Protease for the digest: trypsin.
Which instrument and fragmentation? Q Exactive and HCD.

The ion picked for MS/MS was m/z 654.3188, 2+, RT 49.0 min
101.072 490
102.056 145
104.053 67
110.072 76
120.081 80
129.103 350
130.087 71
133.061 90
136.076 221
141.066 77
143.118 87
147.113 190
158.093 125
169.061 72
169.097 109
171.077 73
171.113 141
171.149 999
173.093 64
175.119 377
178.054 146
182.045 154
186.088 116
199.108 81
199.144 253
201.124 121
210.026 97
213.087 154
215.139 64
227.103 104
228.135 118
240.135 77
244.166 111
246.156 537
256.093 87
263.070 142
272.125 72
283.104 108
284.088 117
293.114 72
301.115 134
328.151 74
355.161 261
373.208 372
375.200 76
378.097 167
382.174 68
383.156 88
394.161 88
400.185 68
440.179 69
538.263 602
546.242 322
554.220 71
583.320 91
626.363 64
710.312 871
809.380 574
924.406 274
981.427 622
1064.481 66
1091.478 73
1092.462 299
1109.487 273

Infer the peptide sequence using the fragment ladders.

The precursor at m/z 654.3188, charge 2+, has a neutral mass of 1306.623 Da.

y ions, from the C-terminus, starting at water plus a proton (19.018):
y1 175.119: +156.101 = R
y2 246.156: +71.037 = A
y3 375.200: +129.044 = E
y4 538.263: +163.063 = Y
y6 710.312: +172.049 = perhaps D + G (order unknown)
y7 809.380: +99.068 = V
y8 924.406: +115.026 = D
y9 981.427: +57.021 = G
y10 1109.487: +128.060 = Q
Delta (MH+ - last y): 198.14 = tentatively V + V

Reading, N- to C-terminus: <198.14>QGDV<172.049>YEAR (unresolved stretches are given as masses).

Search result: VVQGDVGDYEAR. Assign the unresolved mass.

VV weighs 198.137, for the gap of 198.14.
GD weighs 172.048, for the gap of 172.049.
Peptide mass: 1306.615 Da (calculated).

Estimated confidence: confident, 99%
Fragment ions: 101.072 (imm. Q), 102.056 (imm. E), 136.076 (imm. Y), 158.093 (y1-NH3), 171.149 (a2), 175.119 (y1), 186.088 (int QG), 199.144 (b2), 228.135 (int VQ), 246.156 (y2), 272.125 (int GDV), 293.114 (int YE), 301.115 (int QGD), 375.200 (y3), 400.185 (int VQGD), 538.263 (y4), 546.242 (y10-H2O 2+), 710.312 (y6), 809.380 (y7), 924.406 (y8), 981.427 (y9), 1091.478 (y10-H2O), 1092.462 (y10-NH3), 1109.487 (y10)